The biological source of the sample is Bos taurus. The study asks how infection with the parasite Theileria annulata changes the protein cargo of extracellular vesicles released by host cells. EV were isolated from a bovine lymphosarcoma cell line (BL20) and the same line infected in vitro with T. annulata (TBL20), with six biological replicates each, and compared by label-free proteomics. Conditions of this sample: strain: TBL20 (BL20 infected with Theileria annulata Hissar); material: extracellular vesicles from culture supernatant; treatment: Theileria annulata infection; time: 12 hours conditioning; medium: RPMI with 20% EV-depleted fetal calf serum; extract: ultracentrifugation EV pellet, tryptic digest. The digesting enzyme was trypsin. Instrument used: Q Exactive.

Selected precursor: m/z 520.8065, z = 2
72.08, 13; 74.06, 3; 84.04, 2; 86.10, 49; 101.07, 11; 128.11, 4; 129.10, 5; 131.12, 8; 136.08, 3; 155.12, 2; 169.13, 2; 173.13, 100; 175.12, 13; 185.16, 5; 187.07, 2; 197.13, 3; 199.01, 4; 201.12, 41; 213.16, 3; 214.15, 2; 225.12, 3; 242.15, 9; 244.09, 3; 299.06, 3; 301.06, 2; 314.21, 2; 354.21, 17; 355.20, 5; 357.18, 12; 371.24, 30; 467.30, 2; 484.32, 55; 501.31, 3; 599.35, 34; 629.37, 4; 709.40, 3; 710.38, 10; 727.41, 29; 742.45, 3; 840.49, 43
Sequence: TVLQDIPVR - 0.99
Molecular formula: C46H81N13O14 | Precursor mass error: -4.0 ppm | Backbone bonds with an ion: 6 of 8 | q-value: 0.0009 | Source protein: Alpha-2-macroglobulin (A2M, Q7SIH1) | Location: 1468-1476 | Protein's organism: Bos taurus | Precursor neutral mass: 1039.598 Da | Peptide ends: one end was not made by the enzyme
Peak identities:
72.08, 13 "immonium V"; 74.06, 3 "a1"; 84.04, 2 "immonium Q-NH3"; 86.10, 49 "immonium L/I"; 101.07, 11 "immonium Q"; 128.11, 4 "?"; 129.10, 5 "?"; 131.12, 8 "?"; 136.08, 3 "?"; 155.12, 2 "?"; 169.13, 2 "internal PV-CO"; 173.13, 100 "a2"; 175.12, 13 "y1"; 185.16, 5 "internal VL-CO"; 187.07, 2 "?"; 197.13, 3 "internal PV"; 199.01, 4 "?"; 201.12, 41 "b2"; 213.16, 3 "internal VL"; 214.15, 2 "internal LQ-CO"; 225.12, 3 "?"; 242.15, 9 "internal LQ"; 244.09, 3 "internal QD"; 299.06, 3 "?"; 301.06, 2 "?"; 314.21, 2 "b3"; 354.21, 17 "y3-NH3"; 355.20, 5 "y6-H2O 2+"; 357.18, 12 "internal LQD"; 371.24, 30 "y3"; 467.30, 2 "y4-NH3"; 484.32, 55 "y4"; 501.31, 3 "?"; 599.35, 34 "y5"; 629.37, 4 "?"; 709.40, 3 "y6-H2O"; 710.38, 10 "y6-NH3"; 727.41, 29 "y6"; 742.45, 3 "?"; 840.49, 43 "y7"